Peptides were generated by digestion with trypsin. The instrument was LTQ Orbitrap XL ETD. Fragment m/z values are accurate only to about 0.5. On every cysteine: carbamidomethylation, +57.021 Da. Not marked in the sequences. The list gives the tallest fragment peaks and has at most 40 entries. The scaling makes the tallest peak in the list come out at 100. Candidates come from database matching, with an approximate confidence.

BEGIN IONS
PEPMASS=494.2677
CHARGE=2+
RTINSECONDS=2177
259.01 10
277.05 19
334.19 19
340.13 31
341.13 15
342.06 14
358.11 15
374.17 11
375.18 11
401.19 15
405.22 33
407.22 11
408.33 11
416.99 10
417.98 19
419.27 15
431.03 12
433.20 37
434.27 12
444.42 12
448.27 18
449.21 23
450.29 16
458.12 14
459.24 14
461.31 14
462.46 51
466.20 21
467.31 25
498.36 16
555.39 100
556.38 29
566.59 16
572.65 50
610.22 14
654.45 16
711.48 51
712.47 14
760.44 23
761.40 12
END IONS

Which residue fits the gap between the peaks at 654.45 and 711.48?
They sit 57.03 apart, and that matches glycine (G) (residue mass 57.02).

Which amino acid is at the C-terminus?
Arginine (R).

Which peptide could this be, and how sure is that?
  M[+15.9949]EGVGPILR - firm, 99%

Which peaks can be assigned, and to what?
- 259.01: b2-H2O
- 277.05: b2
- 334.19: b3
- 401.19: y3
- 433.20: b4
- 434.27: b4 13C
- 498.36: y4
- 555.39: y5
- 556.38: y5 13C
- 654.45: y6
- 711.48: y7
- 712.47: y7 13C

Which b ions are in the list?
b2, b3 and b4.

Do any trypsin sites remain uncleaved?
Count: 0.